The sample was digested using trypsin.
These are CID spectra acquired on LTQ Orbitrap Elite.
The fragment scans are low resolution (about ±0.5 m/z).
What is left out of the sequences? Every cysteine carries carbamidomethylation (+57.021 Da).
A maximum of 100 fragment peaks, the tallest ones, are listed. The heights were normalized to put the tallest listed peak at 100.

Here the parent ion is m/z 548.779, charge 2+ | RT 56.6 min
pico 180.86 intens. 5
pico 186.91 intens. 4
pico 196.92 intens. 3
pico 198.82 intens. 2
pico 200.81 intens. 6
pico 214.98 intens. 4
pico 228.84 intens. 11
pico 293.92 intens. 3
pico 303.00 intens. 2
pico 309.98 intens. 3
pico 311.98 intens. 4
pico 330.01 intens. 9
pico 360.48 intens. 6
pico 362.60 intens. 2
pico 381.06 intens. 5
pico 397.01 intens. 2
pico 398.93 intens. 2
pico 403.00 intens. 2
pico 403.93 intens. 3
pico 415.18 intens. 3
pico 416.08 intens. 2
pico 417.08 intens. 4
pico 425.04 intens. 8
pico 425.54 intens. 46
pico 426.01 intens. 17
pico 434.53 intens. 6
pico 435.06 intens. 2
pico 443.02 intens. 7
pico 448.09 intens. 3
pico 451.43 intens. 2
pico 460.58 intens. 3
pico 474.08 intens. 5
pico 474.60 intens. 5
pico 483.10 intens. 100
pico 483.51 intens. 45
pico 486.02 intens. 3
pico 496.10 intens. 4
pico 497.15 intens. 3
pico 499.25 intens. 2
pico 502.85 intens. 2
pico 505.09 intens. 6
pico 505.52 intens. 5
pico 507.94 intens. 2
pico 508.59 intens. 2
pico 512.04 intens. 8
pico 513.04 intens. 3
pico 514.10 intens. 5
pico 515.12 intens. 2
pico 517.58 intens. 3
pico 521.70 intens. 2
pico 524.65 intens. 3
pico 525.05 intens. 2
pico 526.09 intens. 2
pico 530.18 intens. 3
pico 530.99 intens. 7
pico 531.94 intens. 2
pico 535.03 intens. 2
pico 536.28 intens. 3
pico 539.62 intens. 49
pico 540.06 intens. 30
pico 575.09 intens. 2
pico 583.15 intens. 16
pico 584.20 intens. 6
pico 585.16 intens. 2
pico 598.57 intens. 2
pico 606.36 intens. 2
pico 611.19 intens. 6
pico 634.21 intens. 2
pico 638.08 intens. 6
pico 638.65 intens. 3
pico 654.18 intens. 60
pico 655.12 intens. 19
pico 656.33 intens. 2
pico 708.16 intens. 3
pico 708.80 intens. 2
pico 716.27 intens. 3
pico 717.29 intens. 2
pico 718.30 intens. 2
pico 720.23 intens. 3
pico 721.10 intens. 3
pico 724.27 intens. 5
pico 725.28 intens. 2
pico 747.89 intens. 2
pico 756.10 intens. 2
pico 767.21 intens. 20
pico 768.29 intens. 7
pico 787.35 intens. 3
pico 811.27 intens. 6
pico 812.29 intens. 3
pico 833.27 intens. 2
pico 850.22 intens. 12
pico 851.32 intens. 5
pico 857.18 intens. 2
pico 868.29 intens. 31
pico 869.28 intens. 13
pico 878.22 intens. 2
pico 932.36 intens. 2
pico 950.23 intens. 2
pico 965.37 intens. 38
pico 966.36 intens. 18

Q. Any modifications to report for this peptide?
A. No, nothing to report.

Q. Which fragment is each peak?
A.
y2 309.98
y3 381.06
y4 512.04
y5 583.15
y6 654.18
y7 767.21
y8 868.29
y9 965.37
y9²⁺ 483.10
b2 228.84
b3 330.01
b4 443.02
b5 514.10
b6 585.16
b7 716.27
b8 787.35
y8-H2O 850.22
y8-H2O²⁺ 425.54
b3-H2O 311.98
b4-H2O 425.04
b5-H2O 496.10
b9-H2O 932.36
prec-H2O²⁺ 539.62
y4 13C 513.04
b5 13C 515.12
y5 13C 584.20
y6 13C 655.12
y7 13C 768.29
y8 13C 869.28
y9 13C 966.36

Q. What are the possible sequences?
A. MPTLAAMAYK
Assignment confidence: almost certain, 99%

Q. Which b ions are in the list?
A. b2, b3, b4, b5, b6, b7 and b8.

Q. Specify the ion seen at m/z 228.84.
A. The ion at m/z 228.84 is b2, corresponding to the first 2 residues (MP), charge 1+.

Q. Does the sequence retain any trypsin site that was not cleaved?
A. No missed cleavages.